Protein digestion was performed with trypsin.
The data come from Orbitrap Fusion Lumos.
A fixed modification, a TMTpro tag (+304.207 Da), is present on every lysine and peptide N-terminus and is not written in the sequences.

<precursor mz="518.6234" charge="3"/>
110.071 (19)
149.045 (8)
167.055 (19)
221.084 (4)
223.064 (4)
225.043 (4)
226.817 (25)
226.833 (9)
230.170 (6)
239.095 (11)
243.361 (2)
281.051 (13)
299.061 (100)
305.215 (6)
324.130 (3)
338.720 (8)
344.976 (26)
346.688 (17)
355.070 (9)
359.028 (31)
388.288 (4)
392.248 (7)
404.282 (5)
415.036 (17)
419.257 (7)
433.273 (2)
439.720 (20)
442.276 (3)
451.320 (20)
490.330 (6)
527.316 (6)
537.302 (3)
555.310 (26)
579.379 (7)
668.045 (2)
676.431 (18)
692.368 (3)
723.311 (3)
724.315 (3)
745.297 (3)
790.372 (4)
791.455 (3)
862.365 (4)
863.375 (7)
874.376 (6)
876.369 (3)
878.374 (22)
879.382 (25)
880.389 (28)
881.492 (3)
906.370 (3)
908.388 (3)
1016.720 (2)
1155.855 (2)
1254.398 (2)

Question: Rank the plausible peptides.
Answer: SYHADPQK
P(correct): 99%

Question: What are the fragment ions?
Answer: [(110.07, "immonium H"), (305.22, "tag ion"), (324.13, "int HAD"), (338.72, "y3^2"), (346.69, "b3^2"), (392.25, "b1"), (439.72, "b5^2"), (451.32, "y1"), (527.32, "a2"), (537.30, "b2-H2O"), (555.31, "b2"), (579.38, "y2"), (676.43, "y3"), (692.37, "b3"), (791.46, "y4")]